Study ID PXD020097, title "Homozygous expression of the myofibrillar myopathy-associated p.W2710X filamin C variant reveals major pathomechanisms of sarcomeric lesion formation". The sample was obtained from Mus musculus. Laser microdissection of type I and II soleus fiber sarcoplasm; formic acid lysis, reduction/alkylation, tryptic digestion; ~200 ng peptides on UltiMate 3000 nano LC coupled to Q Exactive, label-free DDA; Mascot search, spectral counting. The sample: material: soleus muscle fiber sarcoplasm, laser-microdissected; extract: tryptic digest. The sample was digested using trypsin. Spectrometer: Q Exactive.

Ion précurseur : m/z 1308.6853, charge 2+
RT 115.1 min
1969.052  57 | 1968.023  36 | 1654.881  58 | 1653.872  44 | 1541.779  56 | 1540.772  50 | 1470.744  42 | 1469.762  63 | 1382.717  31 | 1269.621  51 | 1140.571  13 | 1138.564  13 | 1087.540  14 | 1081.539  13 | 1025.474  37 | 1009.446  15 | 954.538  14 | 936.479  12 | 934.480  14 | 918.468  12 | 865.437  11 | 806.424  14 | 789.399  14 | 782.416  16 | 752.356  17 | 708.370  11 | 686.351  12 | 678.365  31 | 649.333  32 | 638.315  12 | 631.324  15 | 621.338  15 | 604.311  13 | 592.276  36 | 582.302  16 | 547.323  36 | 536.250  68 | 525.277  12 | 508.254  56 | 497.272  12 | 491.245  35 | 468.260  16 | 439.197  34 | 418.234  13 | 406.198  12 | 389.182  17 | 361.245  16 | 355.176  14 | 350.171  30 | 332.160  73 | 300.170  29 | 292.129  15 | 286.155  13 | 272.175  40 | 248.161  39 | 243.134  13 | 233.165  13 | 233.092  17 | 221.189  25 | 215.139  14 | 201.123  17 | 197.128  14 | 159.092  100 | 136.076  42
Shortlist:
  YSVWIGGSILASLSTFQQMWITK, probability 99%
Elemental formula: C123H186N28O33S
Calculated mass: 2615.3458 Da
Mass error: +3.9 ppm
Share of listed intensity explained: 65%
Cleavages seen: 15 of 22
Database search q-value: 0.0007
Marked peaks:
mz,ion
159.092,Imm-W
332.160,b_3-H2O
536.250,b_4
1469.762,y_12
1654.881,y_14 isotope
508.254,a_4
1541.779,y_13 isotope
1269.621,y_10
1540.772,y_13
1653.872,y_14
136.076,Imm-Y
272.175,int(WI-CO)
248.161,y_2
547.323,y_4
1968.023,y_18
649.333,b_5
678.365,y_5
1382.717,y_11
350.171,b_3
300.170,int(WI)
233.092,b_2-H2O
201.123,int(SI)
361.245,y_3
631.324,b_5-H2O
621.338,a_5
934.480,y_7
806.424,y_6
197.128,int(IT-H2O)
789.399,y_6-NH3
215.139,int(IT)
1081.539,y_8
286.155,int(VW)